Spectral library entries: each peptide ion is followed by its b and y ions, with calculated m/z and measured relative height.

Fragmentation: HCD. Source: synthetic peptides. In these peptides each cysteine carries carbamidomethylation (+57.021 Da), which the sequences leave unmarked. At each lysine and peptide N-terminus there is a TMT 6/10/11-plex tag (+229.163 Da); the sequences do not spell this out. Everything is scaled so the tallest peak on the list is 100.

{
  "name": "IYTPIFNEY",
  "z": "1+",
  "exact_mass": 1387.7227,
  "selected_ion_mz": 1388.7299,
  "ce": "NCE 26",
  "mz": [343.254,425.167,506.318,572.235,607.365,704.418,782.372,817.502,883.420,964.570,1046.483,1078.613,1207.656],
  "relInt": [20,1,33,4,100,1,40,53,11,44,7,30,52],
  "label": ["b1","y3","b2","y4","b3","b4","y6","b5","y7","b6","y8","b7","b8"]
}

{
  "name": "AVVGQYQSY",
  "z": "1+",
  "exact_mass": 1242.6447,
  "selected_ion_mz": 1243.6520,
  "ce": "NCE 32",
  "mz": [182.081,301.207,397.172,400.276,499.344,556.366,560.235,684.424,844.384,847.488,943.452,975.546,1062.578],
  "relInt": [1,51,2,100,76,41,2,96,2,52,2,45,16],
  "label": ["y1","b1","y3","b2","b3","b4","y4","b5","y7","b6","y8","b7","b8"]
}

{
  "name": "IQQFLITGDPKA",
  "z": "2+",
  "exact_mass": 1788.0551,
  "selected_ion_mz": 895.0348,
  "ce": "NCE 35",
  "mz": [343.254,447.313,471.313,544.366,599.371,659.393,716.414,746.440,817.462,850.511,859.524,930.546,972.608,1043.630,1073.656,1190.698,1245.704,1446.815],
  "relInt": [12,2,12,100,12,1,3,12,7,2,15,3,9,2,3,2,21,1],
  "label": ["b1","y2","b2","y3","b3","y4","y5","b4","y6","b11 2+","b5","y7","b6","y8","b7","y9","b9","y11"]
}

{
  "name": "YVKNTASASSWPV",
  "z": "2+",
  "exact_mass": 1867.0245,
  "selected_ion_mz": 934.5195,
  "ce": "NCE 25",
  "mz": [215.139,393.234,401.218,568.347,611.863,647.382,690.898,734.414,827.454,875.980,1135.688,1222.720,1293.757,1380.789,1467.821,1653.900],
  "relInt": [29,1,6,1,2,5,9,43,100,2,1,1,1,2,4,5],
  "label": ["y2","b1","y3","b6 2+","b7 2+","b8 2+","b9 2+","b10 2+","b11 2+","b12 2+","b6","b7","b8","b9","b10","b11"]
}

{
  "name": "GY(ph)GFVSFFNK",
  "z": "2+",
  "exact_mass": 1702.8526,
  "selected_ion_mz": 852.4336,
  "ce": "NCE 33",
  "mz": [287.192,376.276,490.319,530.221,587.243,637.387,734.311,784.456,833.380,871.488,920.412,970.556,1067.480,1117.624,1174.646,1214.548,1328.591,1417.675],
  "relInt": [27,78,68,30,17,63,47,42,79,100,13,29,12,9,18,18,23,8],
  "label": ["b1","y1","y2","b2","b3","y3","b4","y4","b5","y5","b6","y6","b7","y7","y8","b8","b9","y9"]
}